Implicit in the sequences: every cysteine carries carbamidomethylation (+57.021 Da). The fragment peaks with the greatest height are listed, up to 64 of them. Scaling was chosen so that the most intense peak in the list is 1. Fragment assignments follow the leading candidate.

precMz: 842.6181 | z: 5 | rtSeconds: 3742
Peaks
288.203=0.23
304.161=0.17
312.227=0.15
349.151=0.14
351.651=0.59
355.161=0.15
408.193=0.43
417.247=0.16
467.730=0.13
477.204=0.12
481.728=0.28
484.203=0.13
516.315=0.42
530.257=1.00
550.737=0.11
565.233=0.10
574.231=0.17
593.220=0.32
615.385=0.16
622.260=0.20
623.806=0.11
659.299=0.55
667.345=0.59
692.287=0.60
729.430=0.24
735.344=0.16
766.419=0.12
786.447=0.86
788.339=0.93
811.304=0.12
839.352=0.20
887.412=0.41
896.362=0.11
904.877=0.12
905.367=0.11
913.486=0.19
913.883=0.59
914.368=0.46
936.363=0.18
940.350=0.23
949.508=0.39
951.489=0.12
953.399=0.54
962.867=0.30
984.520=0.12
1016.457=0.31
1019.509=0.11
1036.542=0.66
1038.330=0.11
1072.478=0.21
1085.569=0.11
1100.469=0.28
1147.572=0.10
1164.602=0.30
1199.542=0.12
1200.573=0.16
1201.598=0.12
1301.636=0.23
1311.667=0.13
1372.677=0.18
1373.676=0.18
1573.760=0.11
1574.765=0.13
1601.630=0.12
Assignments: 288.203 -> y2, 417.247 -> y3, 516.315 -> y4, 615.385 -> y5, 729.430 -> y6, 786.447 -> y7, 949.508 -> y8, 1036.542 -> y9, 1164.602 -> y10, 1311.667 -> y11, 1573.760 -> y13, 574.231 -> b5, 351.651 -> b6++, 408.193 -> b7++, 481.728 -> b8++, 623.806 -> b11++, 1019.509 -> y9-NH3, 1147.572 -> y10-NH3, 565.233 -> internal PDSHQ, 1574.765 -> y13 M+1
Proposed peptide: HPDSHQLFIGNLPHEVDKSELK[Glutaryl]DFFQSYGNVVELR 20%; else HPDSHQLFIGNLPHEVDK[Glutaryl]SELKDFFQSYGNVVELR 15%
Observed mass: 4208.054 Da

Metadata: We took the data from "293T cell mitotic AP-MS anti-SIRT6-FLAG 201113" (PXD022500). Sample from Homo sapiens. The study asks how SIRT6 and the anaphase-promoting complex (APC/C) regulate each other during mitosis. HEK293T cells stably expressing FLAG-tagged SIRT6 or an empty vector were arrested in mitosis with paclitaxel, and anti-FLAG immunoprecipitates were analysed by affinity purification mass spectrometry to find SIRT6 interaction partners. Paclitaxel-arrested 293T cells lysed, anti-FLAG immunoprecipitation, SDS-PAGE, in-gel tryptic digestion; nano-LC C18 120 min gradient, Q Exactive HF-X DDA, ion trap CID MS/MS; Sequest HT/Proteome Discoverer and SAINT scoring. The sample: strain: HEK293T; material: cells; treatment: paclitaxel (mitotic arrest); time: mitosis; medium: DMEM with 10% fetal bovine serum; extract: anti-FLAG immunoprecipitation, in-gel digest. For digestion, trypsin was used. Acquired with HCD fragmentation.